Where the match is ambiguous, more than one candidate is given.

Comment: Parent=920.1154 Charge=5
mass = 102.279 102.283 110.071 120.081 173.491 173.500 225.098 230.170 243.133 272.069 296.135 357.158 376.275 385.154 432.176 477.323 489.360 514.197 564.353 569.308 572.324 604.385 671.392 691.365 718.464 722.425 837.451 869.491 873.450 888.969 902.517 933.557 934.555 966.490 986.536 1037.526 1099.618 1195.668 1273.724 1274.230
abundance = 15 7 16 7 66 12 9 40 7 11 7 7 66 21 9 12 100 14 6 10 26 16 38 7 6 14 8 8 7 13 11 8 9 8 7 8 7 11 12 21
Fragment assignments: y1 +K(tmt) (376.28); y3 +TS (564.35); y5 +GT (722.43); y6 +D (837.45); y7 +E (966.49); y8 +A (1037.53); y22(2+) (1273.72); b3 +(tmt)-QVD (572.32); b4 +V (671.39); b6 +PT (869.49); int(ASH) (296.14); imm H (110.07); imm F (120.08); cleaved tag (230.17); y22(2+) isotope (1274.23)
Candidate sequences: {"(tmt)-QVDVPTQTGAFGILASHVPTLQVLRPGLVVVHAEDGTTSK(tmt)": 0.90}
Modified residues: a TMT 6/10/11-plex tag on the N-terminus and a TMT 6/10/11-plex tag on K40
Formula: C200[13C]8H341N53[15N]2O61
Monoisotopic mass: 4595.5481 Da
Mass error: -1.6 ppm
Intensity explained: 41%
Bond coverage: 10 of 39
Stretches of unproven order: Q1-D3, P5-T6, Q7-V18, P19-H32, G36-T37, T38-S39

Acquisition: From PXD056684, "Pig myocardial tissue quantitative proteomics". Sample from Sus scrofa domesticus. Experimental condition: strain: Large White; material: myocardial tissue. The protease used was trypsin. Instrument used: Orbitrap Fusion. Fragmentation used: HCD.